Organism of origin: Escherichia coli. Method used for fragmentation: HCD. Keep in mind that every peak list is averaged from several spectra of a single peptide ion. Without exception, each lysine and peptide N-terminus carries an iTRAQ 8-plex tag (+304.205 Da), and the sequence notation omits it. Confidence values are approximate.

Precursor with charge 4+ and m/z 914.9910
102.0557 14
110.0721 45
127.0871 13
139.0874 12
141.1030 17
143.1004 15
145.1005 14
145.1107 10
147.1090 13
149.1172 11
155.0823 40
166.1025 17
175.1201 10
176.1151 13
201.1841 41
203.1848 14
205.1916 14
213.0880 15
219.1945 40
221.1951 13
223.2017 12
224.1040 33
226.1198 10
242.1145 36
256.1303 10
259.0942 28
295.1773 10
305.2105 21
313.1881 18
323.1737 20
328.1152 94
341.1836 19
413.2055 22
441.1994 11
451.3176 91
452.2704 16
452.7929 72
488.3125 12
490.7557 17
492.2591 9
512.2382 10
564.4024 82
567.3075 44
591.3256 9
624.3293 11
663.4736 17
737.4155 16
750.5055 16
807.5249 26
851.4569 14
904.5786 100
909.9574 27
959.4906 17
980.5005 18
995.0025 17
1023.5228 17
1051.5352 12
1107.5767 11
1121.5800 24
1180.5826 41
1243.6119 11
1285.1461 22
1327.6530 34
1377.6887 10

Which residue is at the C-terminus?
That is lysine (K).

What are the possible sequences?
FDGLNEAEFPGTVHVAGPVPDDIAPGSVLK (prob. 0.99)

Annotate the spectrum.
m/z 102.0557: immonium E
m/z 110.0721: immonium H
m/z 127.0871: internal PG-CO
m/z 155.0823: internal PG
m/z 213.0880: internal PD
m/z 224.1040: internal PGS-H2O
m/z 226.1198: internal AGP
m/z 242.1145: internal PGS
m/z 256.1303: internal PGT
m/z 305.2105: whole tag
m/z 328.1152: internal PDD
m/z 341.1836: internal PGSV
m/z 441.1994: internal PDDI
m/z 451.3176: y1
m/z 452.7929: y6++
m/z 488.3125: y7++
m/z 492.2591: internal PGTVH
m/z 512.2382: internal PDDIA
m/z 564.4024: y2
m/z 567.3075: b2
m/z 591.3256: internal PGTVHV
m/z 624.3293: b3
m/z 663.4736: y3
m/z 737.4155: b4
m/z 750.5055: y4
m/z 807.5249: y5
m/z 851.4569: b5
m/z 904.5786: y6
m/z 909.9574: b14++
m/z 959.4906: b15++
m/z 980.5005: b6
m/z 995.0025: b16++
m/z 1023.5228: b17++
m/z 1051.5352: b7
m/z 1121.5800: b19++
m/z 1180.5826: b8
m/z 1285.1461: b22++
m/z 1327.6530: b9